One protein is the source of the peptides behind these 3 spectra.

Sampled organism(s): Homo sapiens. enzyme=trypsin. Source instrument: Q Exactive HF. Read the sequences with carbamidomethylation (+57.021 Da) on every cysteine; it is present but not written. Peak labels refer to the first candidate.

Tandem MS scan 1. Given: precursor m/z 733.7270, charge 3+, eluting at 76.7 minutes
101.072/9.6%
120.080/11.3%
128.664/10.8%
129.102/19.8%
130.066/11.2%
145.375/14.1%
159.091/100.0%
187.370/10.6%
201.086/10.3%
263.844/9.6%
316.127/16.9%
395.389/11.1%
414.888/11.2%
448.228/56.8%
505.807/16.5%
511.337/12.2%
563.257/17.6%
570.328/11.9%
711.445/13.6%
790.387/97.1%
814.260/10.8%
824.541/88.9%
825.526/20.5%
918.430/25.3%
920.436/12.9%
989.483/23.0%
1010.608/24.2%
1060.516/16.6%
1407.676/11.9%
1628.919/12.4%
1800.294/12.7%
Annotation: Q immonium at 101.072, W immonium at 159.091, int EA at 201.086, int WE at 316.127, y3 at 448.228, b8^2 at 505.807, b4 at 511.337, y4 at 563.257, b9^2 at 570.328, b6 at 711.445, y7 at 790.387, b7 at 824.541, y8 at 918.430, y9 at 989.483, b8 at 1010.608, y10 at 1060.516
Best hit: LRQLSLLWEAAQGAVDSWR
Probability correct: 99%

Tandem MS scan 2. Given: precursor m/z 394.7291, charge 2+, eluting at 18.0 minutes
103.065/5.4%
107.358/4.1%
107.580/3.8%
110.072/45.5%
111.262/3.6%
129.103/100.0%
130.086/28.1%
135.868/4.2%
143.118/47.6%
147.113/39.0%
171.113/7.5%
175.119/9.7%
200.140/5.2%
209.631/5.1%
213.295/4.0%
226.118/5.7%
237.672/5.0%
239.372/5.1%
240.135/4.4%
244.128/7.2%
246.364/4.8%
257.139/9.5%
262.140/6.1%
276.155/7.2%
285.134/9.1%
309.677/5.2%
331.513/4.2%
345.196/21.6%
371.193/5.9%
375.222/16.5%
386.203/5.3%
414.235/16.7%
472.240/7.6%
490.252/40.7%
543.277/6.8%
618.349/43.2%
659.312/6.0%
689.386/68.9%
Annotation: y1-H2O at 129.103, y1-NH3 at 130.086, a2 at 143.118, y1 at 147.113, b2 at 171.113, int AK at 200.140, int KD at 244.128, y2 at 276.155, y5^2 at 309.677, y6^2 at 345.196, y3 at 375.222, b4 at 414.235, y4-H2O at 472.240, y4 at 490.252, y5 at 618.349, y6 at 689.386
Best hit: VAKDVEK
Probability correct: 99%

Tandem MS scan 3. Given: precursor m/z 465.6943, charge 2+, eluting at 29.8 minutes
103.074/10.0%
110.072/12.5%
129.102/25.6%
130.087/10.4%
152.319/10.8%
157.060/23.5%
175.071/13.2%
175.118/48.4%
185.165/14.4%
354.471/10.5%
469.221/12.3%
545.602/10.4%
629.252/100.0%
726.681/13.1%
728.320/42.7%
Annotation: a2 at 175.071, y1 at 175.118, y3 at 469.221, y4 at 629.252, y5 at 728.320
Best hit: SDVCMYR
Probability correct: 99%

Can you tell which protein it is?
Nesprin-2 (SYNE2, Q8WXH0).